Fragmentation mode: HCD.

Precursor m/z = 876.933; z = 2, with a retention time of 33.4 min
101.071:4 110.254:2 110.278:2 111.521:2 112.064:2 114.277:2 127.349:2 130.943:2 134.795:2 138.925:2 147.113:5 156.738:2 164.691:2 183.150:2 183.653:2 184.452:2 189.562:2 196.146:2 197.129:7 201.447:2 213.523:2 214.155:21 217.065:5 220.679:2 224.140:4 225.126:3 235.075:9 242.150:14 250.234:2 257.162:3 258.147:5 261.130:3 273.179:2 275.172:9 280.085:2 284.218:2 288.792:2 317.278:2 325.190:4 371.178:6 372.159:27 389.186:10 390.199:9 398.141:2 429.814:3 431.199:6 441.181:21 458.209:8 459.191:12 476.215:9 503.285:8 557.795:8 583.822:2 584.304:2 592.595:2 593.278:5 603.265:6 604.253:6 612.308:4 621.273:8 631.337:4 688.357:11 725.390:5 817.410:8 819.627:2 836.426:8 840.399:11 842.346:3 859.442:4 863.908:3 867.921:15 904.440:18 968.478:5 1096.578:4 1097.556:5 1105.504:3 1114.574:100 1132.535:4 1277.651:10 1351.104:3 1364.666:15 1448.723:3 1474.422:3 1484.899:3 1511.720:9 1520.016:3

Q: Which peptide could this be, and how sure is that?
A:
1. QLM[Oxidation]SYPLSEGQLDQK: highly likely

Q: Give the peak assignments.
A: 1114.574 y(10) | 372.159 b(3)-NH3 | 214.155 a(2) | 904.440 y(8) | 867.921 parent-H2O++ | 1364.666 y(12) | 242.150 b(2) | 459.191 b(4)-NH3 | 688.357 y(6) | 1277.651 y(11) | 389.186 b(3) | 390.199 y(3) | 476.215 b(4) | 235.075 int. M[Oxidation]S | 275.172 y(2) | 1511.720 y(13) | 557.795 y(10)++ | 458.209 b(4)-H2O | 817.410 y(7) | 503.285 y(4) | 621.273 b(5)-H2O | 371.178 b(3)-H2O | 1097.556 y(10)-NH3 | 217.065 int. M[Oxidation]S-H2O | 258.147 y(2)-NH3 | 147.113 y(1) | 101.071 a(1) | 325.190 b(3)-CH4SO | 1096.578 y(10)-H2O | 631.337 y(5) | 224.140 b(2)-H2O | 225.126 b(2)-NH3 | 257.162 y(2)-H2O | 1105.504 b(10)-NH3 | 261.130 int. LM[Oxidation] | 398.141 int. M[Oxidation]SY

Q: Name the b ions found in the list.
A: b2, b3 and b4.

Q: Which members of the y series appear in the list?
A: y1, y2, y3, y4, y5, y6, y7, y8, y10, y11, y12 and y13.